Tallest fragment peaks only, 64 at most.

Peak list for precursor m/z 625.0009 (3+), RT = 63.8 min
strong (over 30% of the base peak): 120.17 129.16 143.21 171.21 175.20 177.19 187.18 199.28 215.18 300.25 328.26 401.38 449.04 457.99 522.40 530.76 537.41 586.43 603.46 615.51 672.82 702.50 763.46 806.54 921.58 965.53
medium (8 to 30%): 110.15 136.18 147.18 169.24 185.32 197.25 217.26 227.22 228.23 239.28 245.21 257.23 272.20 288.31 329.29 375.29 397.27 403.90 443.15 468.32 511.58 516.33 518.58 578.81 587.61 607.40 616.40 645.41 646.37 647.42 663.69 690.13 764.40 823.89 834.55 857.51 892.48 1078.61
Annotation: 603.46: y5 | 702.50: y6 | 586.43: b10^2+ | 199.28: a2 | 615.51: b5 | 457.99: b8^2+ | 175.20: y1 | 522.40: b9^2+ | 401.38: y3 | 530.76: y13^3+ | 110.15: imm H | 516.33: y4 | 227.22: b2 | 823.89: y14^2+ | 288.31: y2
First choice: LIGH[+57.0215]HIADEQVSDILR, very low / LIGHH[+57.0215]IADEQVSDILR, very low / [+57.0215]-LIGHHIADEQVSDILR, very low
The site of the modification is ambiguous.

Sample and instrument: The sample: organism: Salmonella enterica serovar Typhimurium; material: cells; medium: M9CA medium with glucose. Protease used: trypsin. Acquisition was done on Orbitrap Fusion Lumos. Fragment tolerance: 0.5 m/z.